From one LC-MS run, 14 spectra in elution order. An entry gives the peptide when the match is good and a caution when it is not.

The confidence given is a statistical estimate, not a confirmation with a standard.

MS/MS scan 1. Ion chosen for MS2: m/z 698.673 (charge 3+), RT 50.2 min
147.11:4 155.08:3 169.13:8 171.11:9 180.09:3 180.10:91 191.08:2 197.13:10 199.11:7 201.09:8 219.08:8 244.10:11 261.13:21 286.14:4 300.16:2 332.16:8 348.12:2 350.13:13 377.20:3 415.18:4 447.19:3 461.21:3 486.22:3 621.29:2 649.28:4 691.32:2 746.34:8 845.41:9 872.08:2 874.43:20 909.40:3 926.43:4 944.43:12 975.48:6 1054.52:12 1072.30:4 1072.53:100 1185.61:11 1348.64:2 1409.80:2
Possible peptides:
1. LM[Oxidation]AEVDAYIPTPERDTEK, probability 0.99
Modifications: oxidation on M2
Observed mass: 2092.997 Da
Fragment assignments: 1072.53 y(9) | 180.10 y(3)-H2O++ | 261.13 b(2) | 874.43 y(7) | 350.13 int. DAY | 1054.52 y(9)-H2O | 1185.61 y(10) | 197.13 b(2)-CH4SO | 171.11 int. PT-CO | 845.41 b(8)-CH4SO | 332.16 b(3) | 746.34 b(7) | 201.09 int. AE | 219.08 int. M[Oxidation]A | 199.11 int. PT | 975.48 y(8) | 147.11 y(1) | 415.18 int. AEVD | 286.14 int. VDA | 909.40 b(8) | 447.19 int. M[Oxidation]AEV | 377.20 y(3) | 461.21 b(4) | 300.16 int. AEV | 191.08 int. M[Oxidation]A-CO | 348.12 int. M[Oxidation]AE

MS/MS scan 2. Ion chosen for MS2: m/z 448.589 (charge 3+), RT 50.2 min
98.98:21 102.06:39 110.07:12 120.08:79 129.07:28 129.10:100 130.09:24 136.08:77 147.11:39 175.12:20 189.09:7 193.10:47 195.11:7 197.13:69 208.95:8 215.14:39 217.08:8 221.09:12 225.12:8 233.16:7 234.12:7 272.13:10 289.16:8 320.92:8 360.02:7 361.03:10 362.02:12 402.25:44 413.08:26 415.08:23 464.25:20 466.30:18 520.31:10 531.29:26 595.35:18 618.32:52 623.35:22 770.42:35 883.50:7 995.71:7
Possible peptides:
1. EIKIEISELNR, probability 0.98
Modifications: none
Observed mass: 1342.745 Da
Fragment assignments: 618.32 y(5) | 402.25 y(3) | 102.06 a(1) | 215.14 a(2) | 531.29 y(4) | 175.12 y(1) | 466.30 b(4)-H2O | 595.35 b(5)-H2O | 272.13 y(2)-NH3 | 289.16 y(2) | 225.12 b(2)-H2O

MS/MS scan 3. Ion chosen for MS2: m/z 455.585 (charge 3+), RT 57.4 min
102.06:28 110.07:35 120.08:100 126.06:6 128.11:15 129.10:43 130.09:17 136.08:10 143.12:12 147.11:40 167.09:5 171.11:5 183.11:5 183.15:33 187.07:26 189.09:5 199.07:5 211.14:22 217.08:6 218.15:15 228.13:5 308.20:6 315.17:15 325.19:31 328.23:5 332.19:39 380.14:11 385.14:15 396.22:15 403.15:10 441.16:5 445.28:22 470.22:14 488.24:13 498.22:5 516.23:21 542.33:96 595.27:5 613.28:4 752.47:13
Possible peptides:
1. ESEGIPPLPLNAK, probability 0.99
Modifications: none
Observed mass: 1363.733 Da
Fragment assignments: 542.33 y(5) | 129.10 y(1)-H2O | 147.11 y(1) | 332.19 y(3) | 183.15 int. IP-CO | 325.19 int. PLN | 102.06 a(1) | 187.07 int. EG | 211.14 int. IP | 445.28 y(4) | 516.23 b(5) | 130.09 y(1)-NH3 | 396.22 int. PLNA | 315.17 y(3)-NH3 | 218.15 y(2) | 385.14 b(4)-H2O | 752.47 y(7) | 488.24 a(5) | 143.12 int. GI-CO | 403.15 b(4) | 217.08 b(2) | 308.20 int. IPP | 189.09 a(2) | 498.22 b(5)-H2O | 199.07 b(2)-H2O | 595.27 b(6)-H2O | 171.11 int. GI | 228.13 int. LN | 613.28 b(6)

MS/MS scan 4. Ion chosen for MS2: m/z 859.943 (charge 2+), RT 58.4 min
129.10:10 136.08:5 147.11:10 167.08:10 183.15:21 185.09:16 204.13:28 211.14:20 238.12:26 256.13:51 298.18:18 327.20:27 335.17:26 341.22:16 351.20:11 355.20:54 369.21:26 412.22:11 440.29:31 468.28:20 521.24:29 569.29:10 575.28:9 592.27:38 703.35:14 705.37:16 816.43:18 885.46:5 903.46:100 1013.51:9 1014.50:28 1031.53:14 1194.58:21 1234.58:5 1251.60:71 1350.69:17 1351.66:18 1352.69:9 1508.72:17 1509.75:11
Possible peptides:
1. IPSAVGYQPTLAGEMGK, probability 0.99
Modifications: none
Observed mass: 1717.871 Da
Fragment assignments: 903.46 y(9) | 1251.60 y(12) | 355.20 int. PSAV | 256.13 int. PSA | 592.27 y(6) | 440.29 a(5) | 521.24 y(5) | 1014.50 y(10)-NH3 | 204.13 y(2) | 369.21 b(4) | 238.12 int. PSA-H2O | 335.17 y(3) | 1194.58 y(11) | 183.15 a(2) | 211.14 b(2) | 468.28 b(5) | 298.18 b(3) | 816.43 b(8) | 1350.69 y(13) | 341.22 a(4) | 185.09 int. PS | 705.37 y(7) | 1031.53 y(10) | 412.22 int. PSAVG | 351.20 b(4)-H2O | 167.08 int. PS-H2O | 147.11 y(1) | 129.10 y(1)-H2O | 569.29 int. PTLAGE | 575.28 int. PSAVGY | 1013.51 y(10)-H2O | 885.46 y(9)-H2O | 136.08 immonium Y | 1234.58 y(12)-NH3

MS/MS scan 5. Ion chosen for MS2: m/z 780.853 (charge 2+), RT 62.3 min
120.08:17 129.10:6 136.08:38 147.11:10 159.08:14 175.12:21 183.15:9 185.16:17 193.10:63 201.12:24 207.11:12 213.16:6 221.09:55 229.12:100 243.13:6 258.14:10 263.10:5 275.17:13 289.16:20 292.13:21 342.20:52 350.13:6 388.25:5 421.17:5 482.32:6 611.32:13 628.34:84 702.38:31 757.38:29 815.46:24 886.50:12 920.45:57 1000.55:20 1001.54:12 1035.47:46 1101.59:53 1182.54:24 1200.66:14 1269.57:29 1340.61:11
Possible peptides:
1. GYASFDYEPIENR, probability 0.99
Modifications: none
Observed mass: 1559.691 Da
Fragment assignments: 628.34 y(5) | 193.10 a(2) | 920.45 y(7) | 221.09 b(2) | 1035.47 y(8) | 136.08 immonium Y | 1269.57 y(10) | 757.38 y(6) | 1182.54 y(9) | 175.12 y(1) | 292.13 b(3) | 289.16 y(2) | 120.08 immonium F | 159.08 int. AS | 611.32 y(5)-NH3 | 1340.61 y(11) | 350.13 int. SFD | 243.13 int. IE | 263.10 int. FD | 421.17 int. ASFD

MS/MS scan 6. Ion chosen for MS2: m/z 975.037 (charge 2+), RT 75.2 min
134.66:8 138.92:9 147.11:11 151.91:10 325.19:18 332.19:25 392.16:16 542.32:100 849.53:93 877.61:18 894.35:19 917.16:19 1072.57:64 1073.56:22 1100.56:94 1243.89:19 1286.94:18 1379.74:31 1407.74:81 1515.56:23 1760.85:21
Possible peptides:
1. SVLERESEGIPPLPLNAK, probability 0.60
Observed mass: 1948.059 Da
Fragment assignments: 542.32 y(5) | 1100.56 b(10) | 849.53 y(8) | 1407.74 b(13) | 332.19 y(3) | 325.19 int. PLN | 147.11 y(1)

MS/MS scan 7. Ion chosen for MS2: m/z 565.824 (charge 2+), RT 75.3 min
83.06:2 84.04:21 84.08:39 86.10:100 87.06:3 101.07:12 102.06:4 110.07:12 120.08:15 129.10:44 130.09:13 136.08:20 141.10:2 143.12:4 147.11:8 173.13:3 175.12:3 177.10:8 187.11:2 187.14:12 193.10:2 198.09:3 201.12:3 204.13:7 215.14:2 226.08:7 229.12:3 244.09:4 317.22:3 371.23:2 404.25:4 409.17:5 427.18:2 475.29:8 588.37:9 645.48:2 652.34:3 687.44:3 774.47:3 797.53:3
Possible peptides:
1. QDLSVIASLGK, probability 0.99
Modifications: none
Observed mass: 1129.633 Da
Fragment assignments: 86.10 immonium L/I | 129.10 y(1)-H2O | 84.08 immonium K-NH3 | 84.04 immonium Q-NH3 | 130.09 y(1)-NH3 | 101.07 a(1) | 588.37 y(6) | 475.29 y(5) | 147.11 y(1) | 226.08 b(2)-H2O | 204.13 y(2) | 404.25 y(4) | 244.09 b(2) | 317.22 y(3) | 774.47 y(8) | 687.44 y(7) | 173.13 int. LS-CO | 201.12 int. LS | 229.12 int. DL | 427.18 b(4)-NH3 | 371.23 int. SVIA | 187.11 y(2)-NH3

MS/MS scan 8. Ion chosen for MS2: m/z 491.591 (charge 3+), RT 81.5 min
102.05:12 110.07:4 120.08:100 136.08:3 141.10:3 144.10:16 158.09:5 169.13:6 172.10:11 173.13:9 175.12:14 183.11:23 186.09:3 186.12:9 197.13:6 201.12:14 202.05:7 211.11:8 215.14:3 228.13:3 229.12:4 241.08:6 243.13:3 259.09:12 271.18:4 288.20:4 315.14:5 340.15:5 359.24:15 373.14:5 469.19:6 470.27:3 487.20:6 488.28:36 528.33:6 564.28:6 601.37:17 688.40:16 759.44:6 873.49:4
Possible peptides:
1. EVEEINASIEALR, probability 0.99
Modifications: none
Observed mass: 1471.751 Da
Fragment assignments: 488.28 y(4) | 601.37 y(5) | 688.40 y(6) | 359.24 y(3) | 201.12 a(2) | 175.12 y(1) | 259.09 int. EE | 102.05 a(1) | 211.11 b(2)-H2O | 241.08 int. EE-H2O | 469.19 b(4)-H2O | 759.44 y(7) | 487.20 b(4) | 340.15 b(3)-H2O | 158.09 y(1)-NH3 | 271.18 y(2)-NH3 | 288.20 y(2) | 229.12 b(2) | 228.13 int. IN | 186.09 int. NA | 470.27 y(4)-H2O

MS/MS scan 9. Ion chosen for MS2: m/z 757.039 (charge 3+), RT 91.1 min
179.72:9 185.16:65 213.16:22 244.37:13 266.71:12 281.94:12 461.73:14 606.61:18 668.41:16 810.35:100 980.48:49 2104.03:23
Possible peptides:
1. VIGIDLGTTNSAM[Oxidation]AVYEGNEAK, probability 0.60
Observed mass: 2268.095 Da
Fragment assignments: 810.35 y(7) | 185.16 a(2) | 980.48 y(9) | 213.16 b(2) | 668.41 b(7)

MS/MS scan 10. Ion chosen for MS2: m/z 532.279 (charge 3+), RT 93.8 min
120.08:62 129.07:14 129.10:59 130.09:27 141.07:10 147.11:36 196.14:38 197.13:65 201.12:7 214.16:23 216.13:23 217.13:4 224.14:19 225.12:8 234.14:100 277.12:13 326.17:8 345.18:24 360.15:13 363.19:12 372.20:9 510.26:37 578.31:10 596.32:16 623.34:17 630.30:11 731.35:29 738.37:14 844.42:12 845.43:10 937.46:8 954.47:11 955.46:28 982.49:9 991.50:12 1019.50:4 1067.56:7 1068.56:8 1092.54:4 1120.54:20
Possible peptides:
1. QLTNRPFDIFESK, probability 0.99
Modifications: none
Observed mass: 1593.815 Da
Fragment assignments: 234.14 y(2) | 120.08 immonium F | 129.10 y(1)-H2O | 510.26 y(4) | 147.11 y(1) | 955.46 b(8)-NH3 | 130.09 y(1)-NH3 | 345.18 y(3)-H2O | 214.16 a(2) | 216.13 y(2)-H2O | 224.14 b(2)-H2O | 623.34 y(5) | 596.32 b(5)-NH3 | 738.37 y(6) | 277.12 int. FE | 360.15 int. PFD | 363.19 y(3) | 954.47 b(8)-H2O | 372.20 int. TNR | 982.49 y(8) | 225.12 b(2)-NH3 | 326.17 b(3)-NH3 | 1068.56 b(9)-H2O 13C | 1067.56 b(9)-H2O | 217.13 y(2)-H2O 13C

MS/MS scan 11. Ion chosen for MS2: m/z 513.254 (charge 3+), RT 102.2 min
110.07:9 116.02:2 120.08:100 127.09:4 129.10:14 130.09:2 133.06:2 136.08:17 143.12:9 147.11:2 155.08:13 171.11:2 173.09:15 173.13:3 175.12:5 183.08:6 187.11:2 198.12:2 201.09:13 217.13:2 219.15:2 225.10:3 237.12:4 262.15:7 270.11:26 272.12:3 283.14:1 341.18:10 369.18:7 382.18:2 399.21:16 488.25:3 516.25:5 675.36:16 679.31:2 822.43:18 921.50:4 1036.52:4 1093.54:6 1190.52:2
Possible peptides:
1. EAFPGDVFYIHSR, probability 0.99
Modifications: none
Observed mass: 1536.740 Da
Fragment assignments: 120.08 immonium F | 270.11 int. PGD | 822.43 y(6) | 136.08 immonium Y | 399.21 y(3) | 675.36 y(5) | 173.09 a(2) | 201.09 b(2) | 155.08 int. PG | 110.07 immonium H | 262.15 y(2) | 369.18 int. PGDV | 1093.54 y(9) | 183.08 b(2)-H2O | 175.12 y(1) | 516.25 int. PGDVF | 921.50 y(7) | 127.09 int. PG-CO | 1036.52 y(8) | 225.10 int. HS | 272.12 int. GDV | 382.18 y(3)-NH3 | 679.31 int. PGDVFY

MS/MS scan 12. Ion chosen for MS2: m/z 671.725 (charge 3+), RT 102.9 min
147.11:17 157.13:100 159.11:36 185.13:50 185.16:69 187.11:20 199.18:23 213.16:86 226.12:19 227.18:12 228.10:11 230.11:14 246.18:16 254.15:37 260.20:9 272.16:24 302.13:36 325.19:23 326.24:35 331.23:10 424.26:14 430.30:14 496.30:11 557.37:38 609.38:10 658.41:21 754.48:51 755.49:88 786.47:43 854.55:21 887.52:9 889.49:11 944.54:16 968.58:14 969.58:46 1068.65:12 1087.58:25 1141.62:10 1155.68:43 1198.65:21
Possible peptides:
1. LVIISTGLGGGTGTGATPTIVK, probability 0.90
Modifications: none
Observed mass: 2012.153 Da
Fragment assignments: 213.16 b(2) | 185.16 a(2) | 786.47 y(8) | 557.37 y(5) | 254.15 int. TGL-H2O | 326.24 b(3) | 272.16 int. TGL | 1198.65 y(14)-H2O | 658.41 y(6) | 147.11 y(1) | 944.54 y(10) | 246.18 y(2) | 968.58 b(11) | 230.11 int. TGA | 1141.62 y(13)-H2O | 887.52 y(9)

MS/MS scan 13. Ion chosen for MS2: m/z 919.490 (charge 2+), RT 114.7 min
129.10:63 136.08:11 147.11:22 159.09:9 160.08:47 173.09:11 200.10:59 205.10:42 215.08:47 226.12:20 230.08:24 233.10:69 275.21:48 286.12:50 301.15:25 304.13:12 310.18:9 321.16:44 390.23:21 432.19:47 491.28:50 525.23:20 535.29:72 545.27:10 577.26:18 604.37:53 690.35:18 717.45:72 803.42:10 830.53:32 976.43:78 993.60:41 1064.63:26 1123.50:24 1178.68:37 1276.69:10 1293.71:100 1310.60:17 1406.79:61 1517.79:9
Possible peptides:
1. MTAQLDNAYILLTDKK, probability 0.99
Modifications: none
Observed mass: 1836.965 Da
Fragment assignments: 1293.71 y(11) | 717.45 y(6) | 233.10 b(2) | 129.10 y(1)-H2O | 1406.79 y(12) | 200.10 int. AQ | 604.37 y(5) | 491.28 y(4) | 286.12 b(3)-H2O | 275.21 y(2) | 215.08 b(2)-H2O | 432.19 b(4) | 205.10 a(2) | 993.60 y(8) | 1178.68 y(10) | 830.53 y(7) | 1064.63 y(9) | 301.15 int. TAQ | 147.11 y(1) | 390.23 y(3) | 304.13 b(3) | 136.08 immonium Y | 173.09 int. TA | 1276.69 y(11)-NH3 | 545.27 b(5)
Likely interfering peptide: GGDIGEWFPDNDPQYK [z=2] - 230.08 b(3) | 310.18 y(2) | 535.29 y(4) | 976.43 y(8) | 1123.50 y(9)

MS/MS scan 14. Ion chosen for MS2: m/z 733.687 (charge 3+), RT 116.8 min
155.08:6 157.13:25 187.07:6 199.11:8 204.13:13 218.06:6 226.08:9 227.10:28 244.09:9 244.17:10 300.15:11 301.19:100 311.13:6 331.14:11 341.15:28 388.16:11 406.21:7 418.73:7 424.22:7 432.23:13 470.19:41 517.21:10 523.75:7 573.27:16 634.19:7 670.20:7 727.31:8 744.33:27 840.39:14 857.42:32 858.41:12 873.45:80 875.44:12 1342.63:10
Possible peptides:
1. C[Carbamidomethyl]GLGELNIPENEPGSSIMPGK, probability 0.99
Modifications: carbamidomethylation on C1
Observed mass: 2198.039 Da
Fragment assignments: 301.19 y(3) | 873.45 y(9) | 470.19 int. PENE | 857.42 b(8) | 341.15 int. PEN | 227.10 int. PE | 744.33 b(7) | 573.27 int. PGSSIM | 840.39 b(8)-NH3 | 432.23 y(4) | 204.13 y(2) | 300.15 int. LGE | 331.14 b(3) | 388.16 b(4) | 517.21 b(5) | 1342.63 y(13) | 244.09 int. EN | 226.08 int. EN-H2O | 727.31 b(7)-NH3 | 199.11 int. PE-CO | 155.08 int. PG | 218.06 b(2) | 187.07 int. GE

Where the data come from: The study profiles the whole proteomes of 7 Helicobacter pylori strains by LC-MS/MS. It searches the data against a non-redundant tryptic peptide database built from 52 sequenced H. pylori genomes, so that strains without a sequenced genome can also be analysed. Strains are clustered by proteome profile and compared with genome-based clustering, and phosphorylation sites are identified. Recorded for this sample: organism: Helicobacter pylori. Protease for the digest: trypsin.